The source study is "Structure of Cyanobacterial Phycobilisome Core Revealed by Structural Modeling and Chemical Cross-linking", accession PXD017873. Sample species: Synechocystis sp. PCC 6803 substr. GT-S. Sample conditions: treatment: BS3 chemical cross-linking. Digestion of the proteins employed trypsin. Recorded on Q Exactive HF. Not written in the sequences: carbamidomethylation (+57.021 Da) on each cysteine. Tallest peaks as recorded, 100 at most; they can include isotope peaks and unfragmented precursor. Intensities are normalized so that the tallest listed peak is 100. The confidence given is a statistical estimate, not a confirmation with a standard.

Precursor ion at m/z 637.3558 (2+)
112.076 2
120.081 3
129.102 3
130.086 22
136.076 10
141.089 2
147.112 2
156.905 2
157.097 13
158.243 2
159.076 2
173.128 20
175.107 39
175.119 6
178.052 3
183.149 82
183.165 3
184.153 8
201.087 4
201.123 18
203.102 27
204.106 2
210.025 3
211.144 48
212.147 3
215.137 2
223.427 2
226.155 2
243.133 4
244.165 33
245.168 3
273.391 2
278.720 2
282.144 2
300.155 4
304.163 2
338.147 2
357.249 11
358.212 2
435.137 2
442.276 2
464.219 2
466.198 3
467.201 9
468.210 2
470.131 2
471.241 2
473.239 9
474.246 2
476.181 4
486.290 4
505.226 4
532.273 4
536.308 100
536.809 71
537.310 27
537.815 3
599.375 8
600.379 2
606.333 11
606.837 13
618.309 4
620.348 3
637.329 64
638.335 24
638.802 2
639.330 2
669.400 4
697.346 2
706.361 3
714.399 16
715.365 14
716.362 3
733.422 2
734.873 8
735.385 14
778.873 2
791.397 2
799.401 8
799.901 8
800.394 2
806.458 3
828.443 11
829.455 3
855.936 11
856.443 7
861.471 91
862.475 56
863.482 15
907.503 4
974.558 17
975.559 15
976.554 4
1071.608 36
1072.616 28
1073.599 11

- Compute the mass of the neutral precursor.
  The calculation (m/z − 1.00728) × 2 returns 1272.697 Da.

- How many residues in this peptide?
  Residue count: 11.

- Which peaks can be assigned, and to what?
  y1 147.112; y2 244.165; y3 357.249; y4 486.290; y5 599.375; y6 714.399; y7 861.471; y8 974.558; y9 1071.608; y9^2+ 536.308; b2 203.102; b3 300.155; y1-H2O 129.102; y1-NH3 130.086; y2-H2O 226.155; b3-H2O 282.144; a2 175.107; PI-CO internal 183.149; PI internal 211.144; LE-CO internal 215.137; LE internal 243.133; PIF internal 358.212; DLEL internal 471.241; PIFD internal 473.239; FDLE internal 505.226; PIFDLE internal 715.365; immonium F 120.081; PI-CO internal isotope 184.153; b2 isotope 204.106; PI internal isotope 212.147; y2 isotope 245.168; PIFD internal isotope 474.246; y9^2+ isotope 536.809; y9^2+ 2nd isotope 537.310; y9^2+ 3rd isotope 537.815; y5 isotope 600.379; PIFDLE internal isotope 716.362; y7 isotope 862.475; y7 2nd isotope 863.482; y8 isotope 975.559; y8 2nd isotope 976.554; y9 isotope 1072.616

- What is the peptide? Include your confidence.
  {"TTPIFDLELPK": "99%"}

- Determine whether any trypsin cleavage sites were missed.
  None.